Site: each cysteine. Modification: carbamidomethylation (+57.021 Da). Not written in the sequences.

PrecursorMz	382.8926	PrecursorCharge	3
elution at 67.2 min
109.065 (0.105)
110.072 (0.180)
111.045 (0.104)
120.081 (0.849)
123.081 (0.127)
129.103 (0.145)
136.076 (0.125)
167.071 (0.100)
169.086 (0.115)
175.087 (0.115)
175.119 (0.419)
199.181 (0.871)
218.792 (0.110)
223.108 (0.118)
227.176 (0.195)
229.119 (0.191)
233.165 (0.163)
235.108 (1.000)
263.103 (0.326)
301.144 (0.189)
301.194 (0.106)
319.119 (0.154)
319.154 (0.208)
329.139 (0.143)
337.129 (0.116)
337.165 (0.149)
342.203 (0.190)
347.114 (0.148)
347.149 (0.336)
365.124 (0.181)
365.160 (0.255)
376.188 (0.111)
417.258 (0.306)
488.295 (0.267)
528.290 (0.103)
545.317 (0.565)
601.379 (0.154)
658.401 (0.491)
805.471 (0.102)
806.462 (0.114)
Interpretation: LLDFLQK(+114.04)R
Reliability: high
Monoisotopic mass: 1145.6557 Da
Mass error: +0.2 ppm
Share of listed intensity explained: 59%
Cleavages seen: 6 of 7
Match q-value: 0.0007
Order not shown by the fragments: none
Matched peaks:
109.065 (0.105) (unassigned)
110.072 (0.180) (unassigned)
111.045 (0.104) (unassigned)
120.081 (0.849) (imm F)
123.081 (0.127) (unassigned)
129.103 (0.145) (unassigned)
136.076 (0.125) (unassigned)
167.071 (0.100) (unassigned)
169.086 (0.115) (unassigned)
175.087 (0.115) (unassigned)
175.119 (0.419) (y1)
199.181 (0.871) (a2)
218.792 (0.110) (unassigned)
223.108 (0.118) (unassigned)
227.176 (0.195) (b2)
229.119 (0.191) (int(LD))
233.165 (0.163) (unassigned)
235.108 (1.000) (int(DF-CO))
263.103 (0.326) (int(DF))
301.144 (0.189) (unassigned)
301.194 (0.106) (unassigned)
319.119 (0.154) (unassigned)
319.154 (0.208) (unassigned)
329.139 (0.143) (unassigned)
337.129 (0.116) (unassigned)
337.165 (0.149) (unassigned)
342.203 (0.190) (b3)
347.114 (0.148) (unassigned)
347.149 (0.336) (unassigned)
365.124 (0.181) (unassigned)
365.160 (0.255) (unassigned)
376.188 (0.111) (int(LDF))
417.258 (0.306) (y2)
488.295 (0.267) (unassigned)
528.290 (0.103) (y3-NH3)
545.317 (0.565) (y3)
601.379 (0.154) (unassigned)
658.401 (0.491) (y4)
805.471 (0.102) (y5)
806.462 (0.114) (unassigned)

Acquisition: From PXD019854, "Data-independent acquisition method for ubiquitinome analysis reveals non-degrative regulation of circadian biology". Sample source (organism): Homo sapiens. The sample: strain: U2OS; material: cells; treatment: MG132 (proteasome inhibitor); dose: 10 µM; time: 4 h; medium: DMEM with 10% fetal bovine serum; extract: diGly (K-ε-GG) antibody enrichment; fraction: pool P2. Cleaved with trypsin. Peptides were fragmented with HCD and the spectra were recorded on Q Exactive.